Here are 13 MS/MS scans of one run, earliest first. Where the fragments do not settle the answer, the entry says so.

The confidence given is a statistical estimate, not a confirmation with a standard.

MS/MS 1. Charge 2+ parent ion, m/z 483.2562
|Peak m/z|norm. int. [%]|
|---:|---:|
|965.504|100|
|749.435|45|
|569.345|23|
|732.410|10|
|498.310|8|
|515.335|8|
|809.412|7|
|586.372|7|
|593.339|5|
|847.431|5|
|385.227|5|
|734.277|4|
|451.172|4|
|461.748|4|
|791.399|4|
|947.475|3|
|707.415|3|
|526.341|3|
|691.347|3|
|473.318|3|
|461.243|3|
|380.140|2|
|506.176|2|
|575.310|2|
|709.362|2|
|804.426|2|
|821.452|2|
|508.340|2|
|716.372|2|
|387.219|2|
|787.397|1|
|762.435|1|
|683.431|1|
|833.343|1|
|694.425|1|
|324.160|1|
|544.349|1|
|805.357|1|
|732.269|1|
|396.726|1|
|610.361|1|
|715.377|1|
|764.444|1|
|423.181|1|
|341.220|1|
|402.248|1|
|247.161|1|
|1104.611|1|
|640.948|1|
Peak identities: internal IAR 341.220; b3 380.140; y3-17 385.227; y3 402.248; a4 423.181; b4 451.172; y4-17 498.310; y4 515.335; y5-17 569.345; y5 586.372; y6-17 732.410; y6 749.435; b7 791.399; y7-17 847.431; parent 965.504
Plausible peptides:
  TDYAIARR: 98%
Mods: none | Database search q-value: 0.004 | From protein: DNA replication licensing factor MCM6 (MCM6, Q14566) | Location: 544-551 | Precursor neutral mass: 964.498 Da | Order taken from the database: T1-D2, A6-R7

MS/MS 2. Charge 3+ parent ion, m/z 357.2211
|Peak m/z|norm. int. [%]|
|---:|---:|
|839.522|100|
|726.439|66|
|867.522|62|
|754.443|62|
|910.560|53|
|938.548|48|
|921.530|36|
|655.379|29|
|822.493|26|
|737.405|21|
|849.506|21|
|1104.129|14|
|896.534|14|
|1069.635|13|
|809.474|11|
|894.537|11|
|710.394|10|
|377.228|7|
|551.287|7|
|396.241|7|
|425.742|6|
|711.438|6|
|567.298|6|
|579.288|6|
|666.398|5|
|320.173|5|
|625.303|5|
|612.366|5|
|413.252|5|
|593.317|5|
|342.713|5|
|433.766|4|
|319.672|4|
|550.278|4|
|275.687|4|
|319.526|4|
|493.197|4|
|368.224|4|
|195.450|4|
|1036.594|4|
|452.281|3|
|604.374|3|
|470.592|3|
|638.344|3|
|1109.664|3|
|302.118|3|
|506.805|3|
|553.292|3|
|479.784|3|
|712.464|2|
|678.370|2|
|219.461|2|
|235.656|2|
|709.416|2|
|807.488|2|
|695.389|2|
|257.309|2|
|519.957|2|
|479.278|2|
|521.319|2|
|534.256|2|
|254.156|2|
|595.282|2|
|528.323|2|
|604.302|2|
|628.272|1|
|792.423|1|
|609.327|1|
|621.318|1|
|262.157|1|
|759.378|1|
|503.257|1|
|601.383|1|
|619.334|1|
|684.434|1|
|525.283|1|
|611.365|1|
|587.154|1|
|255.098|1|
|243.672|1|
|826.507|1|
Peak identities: no ion series assigned
Plausible peptides: unassigned
Precursor neutral mass: 1068.641 Da

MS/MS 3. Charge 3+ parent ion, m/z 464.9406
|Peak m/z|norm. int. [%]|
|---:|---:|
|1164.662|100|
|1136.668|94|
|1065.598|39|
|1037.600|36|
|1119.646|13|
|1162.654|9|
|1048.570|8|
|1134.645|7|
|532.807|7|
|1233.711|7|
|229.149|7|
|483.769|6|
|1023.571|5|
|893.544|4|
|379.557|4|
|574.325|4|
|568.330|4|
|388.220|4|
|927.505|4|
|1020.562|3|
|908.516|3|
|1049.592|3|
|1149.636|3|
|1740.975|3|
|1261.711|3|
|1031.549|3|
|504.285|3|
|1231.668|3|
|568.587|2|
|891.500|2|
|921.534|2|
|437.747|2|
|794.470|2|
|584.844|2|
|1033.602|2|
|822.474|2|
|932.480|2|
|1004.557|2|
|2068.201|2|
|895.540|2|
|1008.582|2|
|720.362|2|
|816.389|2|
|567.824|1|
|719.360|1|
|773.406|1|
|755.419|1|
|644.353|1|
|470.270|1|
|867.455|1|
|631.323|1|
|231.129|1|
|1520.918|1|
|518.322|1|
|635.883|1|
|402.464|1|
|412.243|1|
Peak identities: y2 229.149; b8^2 483.769; b10-17^2 574.325; b5 644.353; b6-17 755.419; b7-18 891.500; a9 1037.600; b9-17 1048.570; b9 1065.598; a10 1136.668; b10 1164.662; a11 1233.711; b11 1261.711
Plausible peptides:
  SRPFRKHGVVPL: 85%
Mods: none | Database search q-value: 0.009 | From protein: Large ribosomal subunit protein eL21 (RPL21, P46778) | Location: 16-27 | Precursor neutral mass: 1391.800 Da | Order taken from the database: S1-R5, K6-G8

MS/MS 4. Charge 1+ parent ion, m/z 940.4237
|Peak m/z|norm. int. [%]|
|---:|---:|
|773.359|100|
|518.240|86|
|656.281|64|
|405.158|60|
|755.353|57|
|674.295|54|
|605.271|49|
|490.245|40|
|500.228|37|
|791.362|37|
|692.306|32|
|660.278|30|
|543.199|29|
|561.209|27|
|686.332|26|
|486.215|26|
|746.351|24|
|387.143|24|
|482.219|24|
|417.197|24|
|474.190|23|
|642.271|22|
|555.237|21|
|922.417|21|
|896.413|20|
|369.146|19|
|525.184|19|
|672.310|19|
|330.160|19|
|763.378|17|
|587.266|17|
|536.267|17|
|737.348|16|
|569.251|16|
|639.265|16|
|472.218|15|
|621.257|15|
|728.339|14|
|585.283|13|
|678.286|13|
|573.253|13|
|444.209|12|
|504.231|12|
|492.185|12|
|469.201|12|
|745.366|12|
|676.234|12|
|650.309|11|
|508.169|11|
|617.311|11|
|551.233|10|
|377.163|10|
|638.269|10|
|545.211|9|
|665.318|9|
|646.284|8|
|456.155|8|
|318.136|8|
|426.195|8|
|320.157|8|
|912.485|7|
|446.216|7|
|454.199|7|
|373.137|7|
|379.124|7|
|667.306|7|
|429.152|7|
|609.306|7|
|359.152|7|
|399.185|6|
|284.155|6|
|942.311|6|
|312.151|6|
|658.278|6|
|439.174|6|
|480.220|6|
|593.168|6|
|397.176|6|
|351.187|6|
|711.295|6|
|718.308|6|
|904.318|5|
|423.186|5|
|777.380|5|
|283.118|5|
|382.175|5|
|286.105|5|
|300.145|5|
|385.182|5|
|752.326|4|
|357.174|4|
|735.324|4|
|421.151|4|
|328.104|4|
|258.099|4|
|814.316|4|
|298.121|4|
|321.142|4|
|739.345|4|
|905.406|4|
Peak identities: internal SEI-18 312.151; internal SEI 330.160; a4 377.163; b4-18 387.143; b4 405.158; internal SSEI 417.197; y4 423.186; a5 490.245; b5-18 500.228; b5 518.240; y5 536.267; b6-18 587.266; b6 605.271; y6 665.318; b7-18 674.295; b7 692.306; y7 752.326; a8 763.378; b8-18 773.359; b8 791.362; parent-18 922.417
Plausible peptides:
  TSSEISSVM: 98%
Mods: none | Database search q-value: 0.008 | From protein: Serine/threonine-protein phosphatase 4 regulatory subunit 2 (PPP4R2, Q9NY27) | Location: 264-272 | Precursor neutral mass: 939.416 Da | Order taken from the database: T1-S2

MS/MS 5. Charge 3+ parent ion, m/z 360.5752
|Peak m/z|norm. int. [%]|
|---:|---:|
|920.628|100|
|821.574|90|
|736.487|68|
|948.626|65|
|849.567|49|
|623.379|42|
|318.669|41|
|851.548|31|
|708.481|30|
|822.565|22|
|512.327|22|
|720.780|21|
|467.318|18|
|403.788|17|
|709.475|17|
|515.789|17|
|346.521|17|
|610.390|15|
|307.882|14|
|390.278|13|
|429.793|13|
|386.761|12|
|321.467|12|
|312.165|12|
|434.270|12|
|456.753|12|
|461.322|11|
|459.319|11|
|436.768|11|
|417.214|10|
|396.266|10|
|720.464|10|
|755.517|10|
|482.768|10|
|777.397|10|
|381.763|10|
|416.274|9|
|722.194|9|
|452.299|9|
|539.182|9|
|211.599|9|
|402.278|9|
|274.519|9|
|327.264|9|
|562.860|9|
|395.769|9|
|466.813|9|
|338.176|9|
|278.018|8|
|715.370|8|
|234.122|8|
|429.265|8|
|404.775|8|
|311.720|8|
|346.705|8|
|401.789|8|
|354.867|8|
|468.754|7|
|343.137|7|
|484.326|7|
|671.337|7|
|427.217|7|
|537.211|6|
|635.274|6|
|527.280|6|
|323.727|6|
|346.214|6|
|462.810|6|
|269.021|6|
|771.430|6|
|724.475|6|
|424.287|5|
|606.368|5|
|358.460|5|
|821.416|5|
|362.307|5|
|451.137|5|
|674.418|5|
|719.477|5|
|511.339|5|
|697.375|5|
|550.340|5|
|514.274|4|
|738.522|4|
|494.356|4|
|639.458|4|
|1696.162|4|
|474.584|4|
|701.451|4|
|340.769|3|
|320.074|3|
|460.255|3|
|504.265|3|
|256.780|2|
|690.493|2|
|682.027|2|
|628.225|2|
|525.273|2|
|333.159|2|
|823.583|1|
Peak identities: b8-18^2 416.274; y8^2 434.270; b6-17 606.368; b6 623.379; a7 708.481; a7 iso1 709.475; b7 736.487; a8 821.574; a8 iso1 822.565; b8 849.567; a9 920.628; b9 948.626
Plausible peptides:
  LVGPKQLIVL: 65%
  LPLLWLLVL: 5%
Precursor neutral mass: 1078.704 Da

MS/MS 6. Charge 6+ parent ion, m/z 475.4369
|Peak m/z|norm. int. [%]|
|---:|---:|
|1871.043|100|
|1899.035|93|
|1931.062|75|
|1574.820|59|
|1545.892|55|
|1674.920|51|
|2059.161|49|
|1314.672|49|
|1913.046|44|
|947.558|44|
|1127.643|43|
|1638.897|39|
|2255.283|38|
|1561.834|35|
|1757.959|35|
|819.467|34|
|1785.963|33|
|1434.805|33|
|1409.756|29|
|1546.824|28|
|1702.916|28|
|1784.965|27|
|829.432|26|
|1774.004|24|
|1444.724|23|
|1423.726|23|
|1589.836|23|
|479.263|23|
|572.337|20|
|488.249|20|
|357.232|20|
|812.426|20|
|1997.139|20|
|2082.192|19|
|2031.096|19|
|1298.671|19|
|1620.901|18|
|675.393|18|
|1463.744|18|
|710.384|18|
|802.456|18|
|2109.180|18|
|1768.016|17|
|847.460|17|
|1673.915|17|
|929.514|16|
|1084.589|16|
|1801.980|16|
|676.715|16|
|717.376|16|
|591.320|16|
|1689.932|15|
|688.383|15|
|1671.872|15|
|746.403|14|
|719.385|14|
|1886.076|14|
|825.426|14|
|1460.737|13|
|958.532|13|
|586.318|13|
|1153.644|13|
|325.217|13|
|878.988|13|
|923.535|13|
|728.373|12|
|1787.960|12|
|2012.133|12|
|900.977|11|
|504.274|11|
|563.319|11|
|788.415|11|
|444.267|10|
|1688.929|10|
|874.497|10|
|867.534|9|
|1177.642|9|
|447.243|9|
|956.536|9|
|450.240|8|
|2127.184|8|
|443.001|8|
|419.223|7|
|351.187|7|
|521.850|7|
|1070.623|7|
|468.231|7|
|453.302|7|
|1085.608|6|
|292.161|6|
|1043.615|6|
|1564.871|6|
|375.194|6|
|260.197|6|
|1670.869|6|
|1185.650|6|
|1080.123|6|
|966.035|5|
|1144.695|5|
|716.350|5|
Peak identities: no ion series assigned
Plausible peptides: unassigned
Precursor neutral mass: 2846.578 Da

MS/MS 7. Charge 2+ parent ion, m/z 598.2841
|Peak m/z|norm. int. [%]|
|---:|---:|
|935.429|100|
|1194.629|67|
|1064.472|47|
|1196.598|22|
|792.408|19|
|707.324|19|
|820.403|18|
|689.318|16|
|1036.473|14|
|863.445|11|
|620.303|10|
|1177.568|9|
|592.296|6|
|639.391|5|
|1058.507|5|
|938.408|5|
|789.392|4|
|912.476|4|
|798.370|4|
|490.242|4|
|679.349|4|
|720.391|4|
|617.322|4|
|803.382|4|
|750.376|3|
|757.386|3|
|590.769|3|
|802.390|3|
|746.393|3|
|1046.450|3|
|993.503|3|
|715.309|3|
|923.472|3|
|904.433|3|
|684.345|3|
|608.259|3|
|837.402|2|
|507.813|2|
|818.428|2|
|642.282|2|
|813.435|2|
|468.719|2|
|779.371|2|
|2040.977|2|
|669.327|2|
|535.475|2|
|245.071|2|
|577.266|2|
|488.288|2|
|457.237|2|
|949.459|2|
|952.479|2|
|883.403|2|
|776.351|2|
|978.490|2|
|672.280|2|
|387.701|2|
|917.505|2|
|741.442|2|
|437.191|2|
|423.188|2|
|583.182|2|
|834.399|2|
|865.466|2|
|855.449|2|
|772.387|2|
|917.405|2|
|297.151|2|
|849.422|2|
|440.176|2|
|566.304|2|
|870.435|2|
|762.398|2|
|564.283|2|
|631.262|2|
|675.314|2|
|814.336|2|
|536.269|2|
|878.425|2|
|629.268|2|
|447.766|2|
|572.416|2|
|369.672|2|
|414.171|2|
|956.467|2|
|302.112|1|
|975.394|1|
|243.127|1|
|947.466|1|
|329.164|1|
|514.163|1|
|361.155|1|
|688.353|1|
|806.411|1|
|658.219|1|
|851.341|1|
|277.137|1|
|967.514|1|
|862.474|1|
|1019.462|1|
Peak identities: no ion series assigned
Plausible peptides: no reliable match
Precursor neutral mass: 1194.554 Da

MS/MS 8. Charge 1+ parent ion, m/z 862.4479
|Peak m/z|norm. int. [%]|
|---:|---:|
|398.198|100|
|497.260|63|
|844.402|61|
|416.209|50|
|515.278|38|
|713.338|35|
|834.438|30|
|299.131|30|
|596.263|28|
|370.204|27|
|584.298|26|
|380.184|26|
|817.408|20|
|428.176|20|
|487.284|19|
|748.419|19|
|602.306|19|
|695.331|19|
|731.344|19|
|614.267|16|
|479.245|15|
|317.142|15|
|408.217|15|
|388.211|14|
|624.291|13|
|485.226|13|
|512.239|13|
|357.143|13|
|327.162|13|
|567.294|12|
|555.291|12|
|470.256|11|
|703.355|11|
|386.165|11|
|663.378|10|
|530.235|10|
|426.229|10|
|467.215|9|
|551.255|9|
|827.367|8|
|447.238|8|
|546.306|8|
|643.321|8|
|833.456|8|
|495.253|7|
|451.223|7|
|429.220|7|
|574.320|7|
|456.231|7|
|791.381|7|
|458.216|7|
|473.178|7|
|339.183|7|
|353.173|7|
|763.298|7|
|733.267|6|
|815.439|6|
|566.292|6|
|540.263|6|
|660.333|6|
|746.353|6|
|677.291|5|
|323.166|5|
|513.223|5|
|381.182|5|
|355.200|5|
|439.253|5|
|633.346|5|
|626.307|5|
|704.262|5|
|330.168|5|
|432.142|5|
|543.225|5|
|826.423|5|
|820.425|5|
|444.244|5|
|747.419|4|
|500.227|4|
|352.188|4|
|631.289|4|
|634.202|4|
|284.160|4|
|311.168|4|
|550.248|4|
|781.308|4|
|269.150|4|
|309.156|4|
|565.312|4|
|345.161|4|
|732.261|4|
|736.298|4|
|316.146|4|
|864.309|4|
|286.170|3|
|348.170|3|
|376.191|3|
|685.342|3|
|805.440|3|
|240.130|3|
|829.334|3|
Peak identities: internal SVV 286.170; b4-18 299.131; internal VSE 316.146; b4 317.142; y3 348.170; a5 388.211; b5-18 398.198; b5 416.209; y4 447.238; a6 487.284; b6-18 497.260; b6 515.278; y5 546.306; a7 574.320; b7-18 584.298; b7 602.306; y6 633.346; a8 703.355; b8-18 713.338; b8 731.344
Plausible peptides:
  SAASVVSEI: 95%
Mods: none | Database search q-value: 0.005 | From protein: Golgin subfamily A member 3 (GOLGA3, Q08378) | Location: 279-287 | Precursor neutral mass: 861.441 Da | Order taken from the database: S1-A3

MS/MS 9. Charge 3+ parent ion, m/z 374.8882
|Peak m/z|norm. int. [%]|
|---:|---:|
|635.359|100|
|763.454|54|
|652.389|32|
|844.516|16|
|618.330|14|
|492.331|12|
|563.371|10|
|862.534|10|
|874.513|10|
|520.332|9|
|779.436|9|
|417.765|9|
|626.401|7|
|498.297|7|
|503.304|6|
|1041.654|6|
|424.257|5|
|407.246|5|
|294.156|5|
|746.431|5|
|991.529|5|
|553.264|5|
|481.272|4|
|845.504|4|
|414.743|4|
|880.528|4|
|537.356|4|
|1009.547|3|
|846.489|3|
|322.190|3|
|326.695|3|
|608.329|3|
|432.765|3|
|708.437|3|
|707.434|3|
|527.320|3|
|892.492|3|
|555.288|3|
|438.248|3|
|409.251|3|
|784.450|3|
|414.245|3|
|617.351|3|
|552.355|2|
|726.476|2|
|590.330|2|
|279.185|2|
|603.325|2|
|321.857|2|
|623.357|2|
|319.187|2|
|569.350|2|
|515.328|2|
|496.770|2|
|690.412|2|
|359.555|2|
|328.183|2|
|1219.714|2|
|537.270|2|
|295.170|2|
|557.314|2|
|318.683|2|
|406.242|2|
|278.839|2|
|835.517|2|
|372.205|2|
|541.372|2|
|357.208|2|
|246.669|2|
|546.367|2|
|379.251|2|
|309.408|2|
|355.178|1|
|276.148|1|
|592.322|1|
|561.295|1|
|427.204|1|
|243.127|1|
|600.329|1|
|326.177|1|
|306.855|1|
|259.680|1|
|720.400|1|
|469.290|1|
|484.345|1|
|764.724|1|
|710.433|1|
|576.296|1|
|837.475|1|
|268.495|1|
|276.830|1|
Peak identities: y2-18 243.127; b2-18 276.148; b2 294.156; internal LDK 357.208; a3 379.251; y7-18^2 406.242; b3 407.246; a4 492.331; internal RLLD 498.297; b4-17 503.304; b4 520.332; y5 603.325; b5-18 617.351; b5-17 618.330; b5 635.359; b6-17 746.431; b6 763.454; b7-18 844.516; b7-17 845.504; b7 862.534; b8 991.529
Plausible peptides:
  HRLLDKVEL: 90%
Mods: none | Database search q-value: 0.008 | From protein: Mitochondrial pyruvate carrier 2 (MPC2, O95563) | Location: 14-22 | Precursor neutral mass: 1121.643 Da | Order taken from the database: H1-R2

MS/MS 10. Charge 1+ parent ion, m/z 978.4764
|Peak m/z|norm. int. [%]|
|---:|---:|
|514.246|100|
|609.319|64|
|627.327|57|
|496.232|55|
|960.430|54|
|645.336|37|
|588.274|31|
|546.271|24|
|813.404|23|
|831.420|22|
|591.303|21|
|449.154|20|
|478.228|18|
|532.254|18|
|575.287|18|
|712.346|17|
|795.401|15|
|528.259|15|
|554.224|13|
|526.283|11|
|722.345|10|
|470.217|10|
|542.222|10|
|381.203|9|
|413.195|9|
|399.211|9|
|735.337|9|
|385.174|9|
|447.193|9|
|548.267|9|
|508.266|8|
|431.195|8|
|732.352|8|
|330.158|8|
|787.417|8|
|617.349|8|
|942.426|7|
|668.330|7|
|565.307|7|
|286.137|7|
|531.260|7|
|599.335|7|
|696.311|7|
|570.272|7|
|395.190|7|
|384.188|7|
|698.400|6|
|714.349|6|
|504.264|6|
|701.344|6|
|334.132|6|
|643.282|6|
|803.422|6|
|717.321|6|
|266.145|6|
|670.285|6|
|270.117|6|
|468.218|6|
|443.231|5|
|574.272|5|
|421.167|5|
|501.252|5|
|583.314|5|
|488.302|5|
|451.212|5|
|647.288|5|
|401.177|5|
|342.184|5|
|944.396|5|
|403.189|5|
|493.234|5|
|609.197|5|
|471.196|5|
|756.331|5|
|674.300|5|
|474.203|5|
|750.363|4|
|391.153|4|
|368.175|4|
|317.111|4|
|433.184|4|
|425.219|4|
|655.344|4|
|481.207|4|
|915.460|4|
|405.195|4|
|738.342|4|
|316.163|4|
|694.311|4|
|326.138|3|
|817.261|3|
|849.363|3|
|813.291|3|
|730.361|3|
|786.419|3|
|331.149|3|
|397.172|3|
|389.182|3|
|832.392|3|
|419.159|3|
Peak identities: internal VAD 286.137; b3 334.132; y4 433.184; y5-18 514.246; b5-18 528.259; y5 532.254; b5 546.271; b6-18 599.335; b6 617.349; y6-18 627.327; y6 645.336; b7-18 714.349; b7 732.352; a8 803.422; b8-18 813.404; b8 831.420; parent-18 960.430
Plausible peptides:
  FEGIVADVE: 95%
Mods: none | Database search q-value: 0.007 | From protein: Signal-induced proliferation-associated 1-like protein 2 (SIPA1L2, Q9P2F8) | Location: 967-975 | Precursor neutral mass: 977.469 Da | Order taken from the database: F1-G3

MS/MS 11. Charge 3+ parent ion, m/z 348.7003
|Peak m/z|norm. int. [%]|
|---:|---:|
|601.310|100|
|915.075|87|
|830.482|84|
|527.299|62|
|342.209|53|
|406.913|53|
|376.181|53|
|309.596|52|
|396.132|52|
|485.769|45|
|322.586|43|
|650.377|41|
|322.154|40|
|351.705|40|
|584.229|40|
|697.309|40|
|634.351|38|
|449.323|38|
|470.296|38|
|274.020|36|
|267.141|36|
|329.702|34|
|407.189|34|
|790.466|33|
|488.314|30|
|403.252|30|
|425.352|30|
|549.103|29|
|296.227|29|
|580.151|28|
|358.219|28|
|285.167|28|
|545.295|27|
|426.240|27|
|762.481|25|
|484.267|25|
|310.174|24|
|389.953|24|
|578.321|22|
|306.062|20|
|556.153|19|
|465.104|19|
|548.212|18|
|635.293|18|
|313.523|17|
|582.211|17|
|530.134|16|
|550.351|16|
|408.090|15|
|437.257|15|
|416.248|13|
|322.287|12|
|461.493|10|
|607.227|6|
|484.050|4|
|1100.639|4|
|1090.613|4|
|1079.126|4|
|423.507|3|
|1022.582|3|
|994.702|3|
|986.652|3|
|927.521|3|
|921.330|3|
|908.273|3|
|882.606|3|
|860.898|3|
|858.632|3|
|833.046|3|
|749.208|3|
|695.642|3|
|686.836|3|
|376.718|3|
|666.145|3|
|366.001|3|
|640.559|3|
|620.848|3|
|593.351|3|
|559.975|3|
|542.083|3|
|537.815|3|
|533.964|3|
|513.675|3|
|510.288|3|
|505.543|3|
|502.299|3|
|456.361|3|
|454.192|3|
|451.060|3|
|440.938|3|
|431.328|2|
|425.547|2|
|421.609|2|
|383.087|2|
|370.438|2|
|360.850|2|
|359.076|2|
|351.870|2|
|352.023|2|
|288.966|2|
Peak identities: no ion series assigned
Plausible peptides: unidentified
Precursor neutral mass: 1043.079 Da

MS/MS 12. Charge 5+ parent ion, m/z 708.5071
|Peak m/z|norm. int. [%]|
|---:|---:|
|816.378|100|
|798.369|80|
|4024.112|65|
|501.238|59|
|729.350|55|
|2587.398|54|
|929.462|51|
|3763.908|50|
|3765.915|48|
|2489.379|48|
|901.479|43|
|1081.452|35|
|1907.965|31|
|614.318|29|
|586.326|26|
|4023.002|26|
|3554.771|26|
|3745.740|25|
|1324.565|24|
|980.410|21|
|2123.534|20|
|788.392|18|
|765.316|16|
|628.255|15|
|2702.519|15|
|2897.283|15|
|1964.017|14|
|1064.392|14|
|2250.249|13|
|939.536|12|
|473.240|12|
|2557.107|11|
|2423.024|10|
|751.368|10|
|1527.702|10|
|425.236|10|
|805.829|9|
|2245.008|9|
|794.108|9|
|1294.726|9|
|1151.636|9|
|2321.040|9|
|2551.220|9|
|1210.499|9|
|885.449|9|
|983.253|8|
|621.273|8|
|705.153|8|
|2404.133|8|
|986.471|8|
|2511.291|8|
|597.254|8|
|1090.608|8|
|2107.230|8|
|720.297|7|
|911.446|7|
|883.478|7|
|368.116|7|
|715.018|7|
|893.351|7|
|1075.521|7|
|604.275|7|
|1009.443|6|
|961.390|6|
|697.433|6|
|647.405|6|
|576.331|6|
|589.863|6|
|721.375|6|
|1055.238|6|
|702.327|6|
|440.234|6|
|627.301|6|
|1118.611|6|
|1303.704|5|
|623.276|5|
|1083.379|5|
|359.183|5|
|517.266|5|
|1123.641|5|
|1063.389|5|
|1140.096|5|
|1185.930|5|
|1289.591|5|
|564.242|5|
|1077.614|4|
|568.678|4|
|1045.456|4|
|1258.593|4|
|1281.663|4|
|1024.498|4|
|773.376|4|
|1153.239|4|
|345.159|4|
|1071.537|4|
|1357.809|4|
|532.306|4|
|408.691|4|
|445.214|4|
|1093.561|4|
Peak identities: no ion series assigned
Plausible peptides: none found
Precursor neutral mass: 3537.499 Da

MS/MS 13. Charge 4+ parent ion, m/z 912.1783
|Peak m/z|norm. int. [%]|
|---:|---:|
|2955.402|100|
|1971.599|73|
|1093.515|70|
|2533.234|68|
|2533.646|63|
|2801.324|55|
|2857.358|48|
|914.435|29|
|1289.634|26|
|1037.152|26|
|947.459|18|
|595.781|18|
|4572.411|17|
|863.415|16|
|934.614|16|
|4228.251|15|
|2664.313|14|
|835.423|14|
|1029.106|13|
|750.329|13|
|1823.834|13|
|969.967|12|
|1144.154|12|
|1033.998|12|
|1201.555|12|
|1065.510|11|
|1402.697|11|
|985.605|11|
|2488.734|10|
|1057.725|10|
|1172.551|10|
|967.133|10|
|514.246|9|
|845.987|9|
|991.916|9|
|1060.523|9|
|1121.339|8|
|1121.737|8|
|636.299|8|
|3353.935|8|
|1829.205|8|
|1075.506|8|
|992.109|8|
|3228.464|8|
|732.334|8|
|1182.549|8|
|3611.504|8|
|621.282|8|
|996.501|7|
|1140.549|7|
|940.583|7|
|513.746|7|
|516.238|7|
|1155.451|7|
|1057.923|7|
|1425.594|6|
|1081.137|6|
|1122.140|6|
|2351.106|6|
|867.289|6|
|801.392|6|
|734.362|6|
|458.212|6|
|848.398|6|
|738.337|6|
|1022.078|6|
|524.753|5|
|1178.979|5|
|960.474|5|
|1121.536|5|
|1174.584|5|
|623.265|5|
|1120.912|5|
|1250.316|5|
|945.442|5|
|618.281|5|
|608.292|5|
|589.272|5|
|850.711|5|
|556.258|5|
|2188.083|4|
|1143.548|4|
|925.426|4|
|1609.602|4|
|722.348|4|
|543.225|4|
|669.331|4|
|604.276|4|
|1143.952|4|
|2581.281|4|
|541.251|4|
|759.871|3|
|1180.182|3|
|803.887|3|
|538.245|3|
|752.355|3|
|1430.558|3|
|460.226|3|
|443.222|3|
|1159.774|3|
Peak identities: no ion series assigned
Plausible peptides: none found
Precursor neutral mass: 3644.684 Da

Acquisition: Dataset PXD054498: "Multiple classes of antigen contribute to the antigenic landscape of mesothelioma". The specimen is from Homo sapiens. The samples were not digested with a protease. What were the spectra measured on? Bruker Daltonics timsTOF series.